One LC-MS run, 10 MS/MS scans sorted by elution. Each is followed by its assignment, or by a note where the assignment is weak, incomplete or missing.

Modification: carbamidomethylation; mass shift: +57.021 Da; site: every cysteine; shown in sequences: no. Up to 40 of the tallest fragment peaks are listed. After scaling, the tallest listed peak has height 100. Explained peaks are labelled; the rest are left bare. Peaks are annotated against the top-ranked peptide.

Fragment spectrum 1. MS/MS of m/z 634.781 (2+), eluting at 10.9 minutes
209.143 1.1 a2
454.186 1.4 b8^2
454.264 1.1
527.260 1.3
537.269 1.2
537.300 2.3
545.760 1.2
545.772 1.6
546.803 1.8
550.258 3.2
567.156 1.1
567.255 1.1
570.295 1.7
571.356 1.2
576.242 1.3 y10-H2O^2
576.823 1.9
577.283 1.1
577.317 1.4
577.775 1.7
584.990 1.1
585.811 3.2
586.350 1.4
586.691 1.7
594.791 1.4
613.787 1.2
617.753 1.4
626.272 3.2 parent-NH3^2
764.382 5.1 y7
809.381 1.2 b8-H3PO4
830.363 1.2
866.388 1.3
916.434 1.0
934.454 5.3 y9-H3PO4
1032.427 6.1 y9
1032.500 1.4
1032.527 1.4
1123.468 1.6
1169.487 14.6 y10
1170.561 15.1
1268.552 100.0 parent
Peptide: VHS[Phospho]TSSLDSQK, 60% / VHST[Phospho]SSLDSQK, 25%
Too few site-determining ions to place the modification firmly.
Neutral mass: 1267.547 Da

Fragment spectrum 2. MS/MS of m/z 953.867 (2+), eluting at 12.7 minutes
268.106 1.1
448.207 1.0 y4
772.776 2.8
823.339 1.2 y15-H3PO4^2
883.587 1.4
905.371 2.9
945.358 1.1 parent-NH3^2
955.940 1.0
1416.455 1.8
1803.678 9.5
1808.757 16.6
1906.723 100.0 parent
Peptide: YVTKPNS[Phospho]DDEDDGDEK, 40% / YVT[Phospho]KPNSDDEDDGDEK, 20%
Too few site-determining ions to place the modification firmly.
Neutral mass: 1905.719 Da

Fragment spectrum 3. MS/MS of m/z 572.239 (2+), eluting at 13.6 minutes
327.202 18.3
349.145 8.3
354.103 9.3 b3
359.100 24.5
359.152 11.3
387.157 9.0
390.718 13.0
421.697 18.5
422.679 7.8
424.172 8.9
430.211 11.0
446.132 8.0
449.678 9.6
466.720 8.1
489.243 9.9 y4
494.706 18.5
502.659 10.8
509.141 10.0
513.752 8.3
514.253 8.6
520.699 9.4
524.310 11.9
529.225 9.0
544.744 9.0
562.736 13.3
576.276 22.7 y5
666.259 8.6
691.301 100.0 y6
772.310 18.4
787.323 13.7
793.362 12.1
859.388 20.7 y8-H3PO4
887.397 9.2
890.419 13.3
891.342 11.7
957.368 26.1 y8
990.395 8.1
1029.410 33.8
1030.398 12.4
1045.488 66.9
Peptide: SVS[Phospho]VDSGEQR, 98%
Modifications: phosphorylation on S3
Elemental formula: C41H71N14O22P
Intensity explained: 28%
Bond coverage: 5 of 9
Neutral mass: 1142.463 Da

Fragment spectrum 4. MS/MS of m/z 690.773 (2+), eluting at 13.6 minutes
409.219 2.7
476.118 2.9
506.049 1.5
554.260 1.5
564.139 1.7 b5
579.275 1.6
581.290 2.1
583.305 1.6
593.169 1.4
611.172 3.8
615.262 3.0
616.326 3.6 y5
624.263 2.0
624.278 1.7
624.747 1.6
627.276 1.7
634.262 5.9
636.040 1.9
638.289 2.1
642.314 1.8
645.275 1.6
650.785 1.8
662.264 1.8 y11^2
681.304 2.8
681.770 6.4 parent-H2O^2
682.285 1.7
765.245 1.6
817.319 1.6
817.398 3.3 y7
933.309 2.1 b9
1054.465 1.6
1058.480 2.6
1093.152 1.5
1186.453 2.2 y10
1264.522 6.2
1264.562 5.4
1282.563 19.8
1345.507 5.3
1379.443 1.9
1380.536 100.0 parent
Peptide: GHSS[Phospho]DSNPAICR, 50% / GHS[Phospho]SDSNPAICR, 35%
Too few site-determining ions to place the modification firmly.
Neutral mass: 1379.531 Da

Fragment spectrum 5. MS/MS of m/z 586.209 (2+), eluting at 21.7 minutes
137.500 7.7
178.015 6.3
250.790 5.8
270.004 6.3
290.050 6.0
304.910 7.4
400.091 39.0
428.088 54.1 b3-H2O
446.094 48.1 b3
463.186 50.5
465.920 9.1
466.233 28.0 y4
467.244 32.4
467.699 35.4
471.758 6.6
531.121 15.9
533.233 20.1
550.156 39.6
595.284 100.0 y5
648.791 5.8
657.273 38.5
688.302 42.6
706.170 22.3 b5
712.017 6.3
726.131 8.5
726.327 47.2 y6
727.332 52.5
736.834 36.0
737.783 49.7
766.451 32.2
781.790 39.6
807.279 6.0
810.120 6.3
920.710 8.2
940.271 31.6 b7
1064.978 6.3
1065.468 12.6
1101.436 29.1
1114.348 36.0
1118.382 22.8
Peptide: SDY[Phospho]MEYAGR, 98%
Modifications: phosphorylation on Y3
Elemental formula: C46H67N12O20PS
Intensity explained: 31%
Bond coverage: 4 of 8
Neutral mass: 1170.403 Da

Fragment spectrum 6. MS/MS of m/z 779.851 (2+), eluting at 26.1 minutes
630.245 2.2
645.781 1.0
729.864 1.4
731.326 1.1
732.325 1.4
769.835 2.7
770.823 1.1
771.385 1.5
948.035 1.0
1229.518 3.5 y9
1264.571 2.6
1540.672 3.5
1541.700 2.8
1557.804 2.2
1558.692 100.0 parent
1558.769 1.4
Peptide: KSNPY[Phospho]GEWQEIK, 55%
Neutral mass: 1557.687 Da

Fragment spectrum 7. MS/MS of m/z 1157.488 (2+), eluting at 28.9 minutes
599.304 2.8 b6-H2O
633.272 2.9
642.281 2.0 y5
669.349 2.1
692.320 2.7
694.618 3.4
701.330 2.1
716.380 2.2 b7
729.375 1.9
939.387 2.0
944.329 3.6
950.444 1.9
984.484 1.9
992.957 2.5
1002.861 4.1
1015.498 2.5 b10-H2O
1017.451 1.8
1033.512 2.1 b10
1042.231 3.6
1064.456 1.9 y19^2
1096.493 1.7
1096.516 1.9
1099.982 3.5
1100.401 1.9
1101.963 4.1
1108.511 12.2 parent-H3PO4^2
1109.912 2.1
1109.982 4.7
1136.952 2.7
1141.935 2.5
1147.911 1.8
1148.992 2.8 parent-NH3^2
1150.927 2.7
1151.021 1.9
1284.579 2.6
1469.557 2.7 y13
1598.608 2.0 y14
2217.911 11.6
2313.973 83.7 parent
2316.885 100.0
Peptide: VSITSEVESTSNS[Phospho]PSSS[Phospho]SLQK, 25% / VSITSEVESTSNS[Phospho]PSSSS[Phospho]LQK, 25% / VSITSEVESTSNS[Phospho]PSS[Phospho]SSLQK, 5% / VSITSEVESTSNS[Phospho]PS[Phospho]SSSLQK, 5%
Too few site-determining ions to place the modification firmly.
Neutral mass: 2312.961 Da

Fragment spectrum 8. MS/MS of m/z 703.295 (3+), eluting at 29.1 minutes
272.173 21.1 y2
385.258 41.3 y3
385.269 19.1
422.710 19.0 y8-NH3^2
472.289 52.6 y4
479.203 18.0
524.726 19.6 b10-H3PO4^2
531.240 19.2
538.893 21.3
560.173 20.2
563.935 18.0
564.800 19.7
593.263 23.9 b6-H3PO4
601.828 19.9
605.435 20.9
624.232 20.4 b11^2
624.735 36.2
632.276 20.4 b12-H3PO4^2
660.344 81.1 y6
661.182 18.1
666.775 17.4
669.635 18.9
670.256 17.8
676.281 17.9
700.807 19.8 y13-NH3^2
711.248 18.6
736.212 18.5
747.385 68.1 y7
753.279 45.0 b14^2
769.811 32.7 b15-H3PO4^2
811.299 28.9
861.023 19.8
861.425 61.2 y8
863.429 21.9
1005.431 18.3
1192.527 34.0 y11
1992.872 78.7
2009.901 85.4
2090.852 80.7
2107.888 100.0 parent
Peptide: EHSGLS[Phospho]PQDDTNSGMSIPR, 80% / EHS[Phospho]GLSPQDDTNSGMSIPR, 20%
Too few site-determining ions to place the modification firmly.
Neutral mass: 2106.863 Da

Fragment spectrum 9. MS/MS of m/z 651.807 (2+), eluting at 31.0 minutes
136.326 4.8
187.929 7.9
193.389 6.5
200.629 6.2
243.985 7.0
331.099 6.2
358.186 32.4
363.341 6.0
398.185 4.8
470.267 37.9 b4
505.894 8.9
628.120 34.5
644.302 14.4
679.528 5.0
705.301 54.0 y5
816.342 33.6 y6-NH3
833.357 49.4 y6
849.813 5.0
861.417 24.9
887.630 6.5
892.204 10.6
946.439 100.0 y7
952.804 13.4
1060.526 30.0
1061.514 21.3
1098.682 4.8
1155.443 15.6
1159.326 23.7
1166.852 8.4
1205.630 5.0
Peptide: NEIIQSY[Phospho]LSR, 85%
Modifications: phosphorylation on Y7
Elemental formula: C53H88N15O21P
Intensity explained: 47%
Bond coverage: 3 of 9
Neutral mass: 1301.599 Da

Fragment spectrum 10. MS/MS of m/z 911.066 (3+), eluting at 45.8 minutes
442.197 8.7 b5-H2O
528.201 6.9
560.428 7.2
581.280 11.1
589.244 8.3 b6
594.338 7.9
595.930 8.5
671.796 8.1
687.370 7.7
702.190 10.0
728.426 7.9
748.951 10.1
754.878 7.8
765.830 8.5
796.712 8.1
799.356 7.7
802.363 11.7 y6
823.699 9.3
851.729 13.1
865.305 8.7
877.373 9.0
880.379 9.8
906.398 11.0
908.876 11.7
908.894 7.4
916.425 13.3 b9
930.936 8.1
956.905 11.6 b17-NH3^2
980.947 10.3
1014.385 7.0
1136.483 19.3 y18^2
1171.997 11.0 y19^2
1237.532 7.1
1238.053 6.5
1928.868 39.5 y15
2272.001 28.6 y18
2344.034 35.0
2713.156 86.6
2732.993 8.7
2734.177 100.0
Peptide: TGTEAEDVLGELEY[Phospho]DKVPY[Phospho]SSLR, 50% / TGTEAEDVLGELEY[Phospho]DKVPYS[Phospho]SLR, 15% / TGTEAEDVLGELEY[Phospho]DKVPYSS[Phospho]LR, 15%
Too few site-determining ions to place the modification firmly.
Neutral mass: 2730.176 Da

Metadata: Sample origin: Homo sapiens. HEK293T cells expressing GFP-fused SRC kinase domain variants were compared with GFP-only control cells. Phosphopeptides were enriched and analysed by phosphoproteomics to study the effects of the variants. Recorded for this sample: strain: HEK293T; material: cell lysate; extract: TiO2 phosphopeptide enrichment. Digestion protease: trypsin.